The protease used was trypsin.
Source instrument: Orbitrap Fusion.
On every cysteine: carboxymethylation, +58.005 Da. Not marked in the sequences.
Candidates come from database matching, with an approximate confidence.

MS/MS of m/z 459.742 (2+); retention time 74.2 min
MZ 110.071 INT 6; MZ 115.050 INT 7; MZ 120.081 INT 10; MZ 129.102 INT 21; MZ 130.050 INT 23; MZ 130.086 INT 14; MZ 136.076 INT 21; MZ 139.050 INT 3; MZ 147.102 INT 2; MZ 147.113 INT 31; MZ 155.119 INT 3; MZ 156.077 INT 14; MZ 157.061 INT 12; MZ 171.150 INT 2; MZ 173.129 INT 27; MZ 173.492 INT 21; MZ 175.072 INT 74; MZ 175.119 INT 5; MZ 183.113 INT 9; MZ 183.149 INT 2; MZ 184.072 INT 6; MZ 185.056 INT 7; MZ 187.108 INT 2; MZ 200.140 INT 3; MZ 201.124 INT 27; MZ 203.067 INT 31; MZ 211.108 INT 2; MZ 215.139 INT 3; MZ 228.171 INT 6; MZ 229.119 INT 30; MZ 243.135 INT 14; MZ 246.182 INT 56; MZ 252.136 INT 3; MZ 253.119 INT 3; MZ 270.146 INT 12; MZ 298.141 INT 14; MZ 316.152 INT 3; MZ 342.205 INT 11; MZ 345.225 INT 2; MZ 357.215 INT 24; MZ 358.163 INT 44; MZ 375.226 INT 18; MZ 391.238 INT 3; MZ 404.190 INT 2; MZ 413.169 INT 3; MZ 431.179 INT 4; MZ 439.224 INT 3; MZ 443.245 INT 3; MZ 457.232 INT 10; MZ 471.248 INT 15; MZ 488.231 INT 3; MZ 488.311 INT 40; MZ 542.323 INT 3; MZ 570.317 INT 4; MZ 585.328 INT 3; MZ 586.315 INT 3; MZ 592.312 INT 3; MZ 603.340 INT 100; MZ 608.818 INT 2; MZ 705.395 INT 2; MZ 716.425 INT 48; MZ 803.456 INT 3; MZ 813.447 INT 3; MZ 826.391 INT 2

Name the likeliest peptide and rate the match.
DSLDIEVK (99%)

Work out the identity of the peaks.
y1-H2O+ (129.102), y1-NH3+ (130.086), y1+ (147.113), int(SL-CO) (173.129), a2+ (175.072), int(SL-H2O) (183.113), b2-H2O+ (185.056), int(SL) (201.124), b2+ (203.067), int(IE-CO) (215.139), y2-H2O+ (228.171), int(LD) (229.119), int(IE) (243.135), y2+ (246.182), b3-H2O+ (298.141), b3+ (316.152), int(LDI) (342.205), y3-H2O+ (357.215), int(DIE) (358.163), y3+ (375.226), b4-H2O+ (413.169), b4+ (431.179), int(DIEV) (457.232), int(LDIE) (471.248), y4+ (488.311), y5-H2O+ (585.328), y5-NH3+ (586.315), y5+ (603.340), y6+ (716.425), y7+ (803.456)

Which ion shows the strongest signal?
Ion y5+ is the peak at m/z 603.340: the last 5 residues (DIEVK), charge 1+.

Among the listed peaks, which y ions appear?
y1, y2, y3, y4, y5, y6 and y7.

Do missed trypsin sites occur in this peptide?
Count: 0.

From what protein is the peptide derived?
Endophilin-A2 (SH3GL1, Q99961), residues 129 to 136; it is shared, with other genes numbering 1.